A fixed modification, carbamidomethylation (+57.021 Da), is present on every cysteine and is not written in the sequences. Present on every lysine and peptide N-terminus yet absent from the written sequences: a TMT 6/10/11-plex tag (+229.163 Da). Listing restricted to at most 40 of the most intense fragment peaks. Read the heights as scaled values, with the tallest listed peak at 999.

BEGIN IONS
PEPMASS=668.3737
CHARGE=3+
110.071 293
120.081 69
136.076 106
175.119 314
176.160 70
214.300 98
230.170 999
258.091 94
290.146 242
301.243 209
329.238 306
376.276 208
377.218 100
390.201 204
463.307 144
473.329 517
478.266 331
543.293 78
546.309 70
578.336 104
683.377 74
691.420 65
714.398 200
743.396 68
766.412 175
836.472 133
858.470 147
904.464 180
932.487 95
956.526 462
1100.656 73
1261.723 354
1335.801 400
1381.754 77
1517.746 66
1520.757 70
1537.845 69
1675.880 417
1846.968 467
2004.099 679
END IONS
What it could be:
1) SQTPAPSSEVVLDSK [highly likely, 90%]
Modifications: only the fixed ones; Molecular formula: C81[13C]8H149N19[15N]2O30; Monoisotopic mass: 2002.0988 Da; Precursor mass error: +0.2 ppm; Bond coverage: 6 of 14; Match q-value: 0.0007; Source protein: Golgi membrane protein 1 (GOLM1, Q8NBJ4); Location: 233-247; Order taken from the database: S1-T3, P4-A5, P6-V11
Annotated peaks:
mz,ion
230.170,whole tag
376.276,y1
463.307,y2
546.309,b3
578.336,y3
691.420,y4
714.398,b5

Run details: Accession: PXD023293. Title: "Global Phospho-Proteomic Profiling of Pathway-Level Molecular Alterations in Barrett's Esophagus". Species of origin: Homo sapiens. Sample conditions: material: esophageal biopsy; multiplexed: Barrett's esophagus, paired adjacent normal and non-Barrett's control biopsies. Digestion protease: trypsin. What were the spectra measured on? Q Exactive HF-X. Note that fragments of known charge are reported as if singly charged.